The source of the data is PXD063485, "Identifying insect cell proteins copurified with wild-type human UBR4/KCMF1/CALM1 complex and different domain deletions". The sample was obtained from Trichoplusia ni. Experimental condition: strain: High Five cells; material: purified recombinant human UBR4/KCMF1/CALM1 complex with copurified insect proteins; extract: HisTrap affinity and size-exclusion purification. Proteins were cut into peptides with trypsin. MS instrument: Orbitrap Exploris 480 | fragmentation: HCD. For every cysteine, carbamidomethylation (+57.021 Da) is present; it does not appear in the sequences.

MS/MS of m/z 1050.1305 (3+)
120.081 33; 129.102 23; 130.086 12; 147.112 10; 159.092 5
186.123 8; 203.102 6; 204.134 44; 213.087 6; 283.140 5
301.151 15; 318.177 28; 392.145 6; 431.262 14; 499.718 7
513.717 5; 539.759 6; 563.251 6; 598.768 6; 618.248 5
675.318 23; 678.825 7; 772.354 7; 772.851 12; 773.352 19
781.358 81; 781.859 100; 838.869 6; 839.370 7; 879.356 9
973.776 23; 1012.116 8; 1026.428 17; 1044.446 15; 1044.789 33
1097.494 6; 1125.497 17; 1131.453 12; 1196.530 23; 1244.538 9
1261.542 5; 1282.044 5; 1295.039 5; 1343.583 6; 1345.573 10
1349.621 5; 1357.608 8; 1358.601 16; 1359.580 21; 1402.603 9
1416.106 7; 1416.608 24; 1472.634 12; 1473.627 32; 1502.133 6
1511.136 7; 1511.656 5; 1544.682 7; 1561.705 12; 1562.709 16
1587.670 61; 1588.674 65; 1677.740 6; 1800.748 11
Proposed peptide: DDGSSRGFGFVAFEDPDAAERACMELNGK - almost certain
Calculated monoisotopic mass: 3147.3662 Da; Cleavages seen: 14 of 28; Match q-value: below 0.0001; Source protein: Polyadenylate-binding protein (LOC113496349, A0A7E5VT50); Organism: Trichoplusia ni; Neutral mass: 3147.370 Da; Order not shown by the fragments: D1-R6, G7-G9, F13-E14, P16-D17, A18-E20, R21-M24
Annotated peaks: 781.859 [y14^2 13C] | 781.358 [y14^2] | 1588.674 [b15 13C] | 1587.670 [b15] | 204.134 [y2] | 120.081 [imm. F] | 1044.789 [p-17^3 13C] | 318.177 [y3] | 129.102 [y1-18] | 675.318 [y12^2] | 1196.530 [b12] | 773.352 [y14-17^2 13C] | 1125.497 [b11] | 1026.428 [b10] | 1562.709 [y14 13C] | 301.151 [y3-17] | 1044.446 [p-17^3] | 431.262 [y4] | 130.086 [y1-17] | 772.851 [y14-17^2] | 1561.705 [y14] | 1472.634 [b14] | 147.112 [y1] | 879.356 [b9] | 186.123 [y2-18] | 772.354 [y14-18^2] | 839.370 [y15^2 13C] | 1544.682 [y14-17] | 1416.106 [b26^2] | 1097.494 [a11] | 838.869 [y15^2] | 539.759 [y9^2] | 598.768 [b12^2] | 213.087 [internal DP] | 392.145 [internal FED] | 563.251 [b11^2] | 1349.621 [y12] | 618.248 [b6] | 513.717 [b10^2] | 1295.039 [b24^2]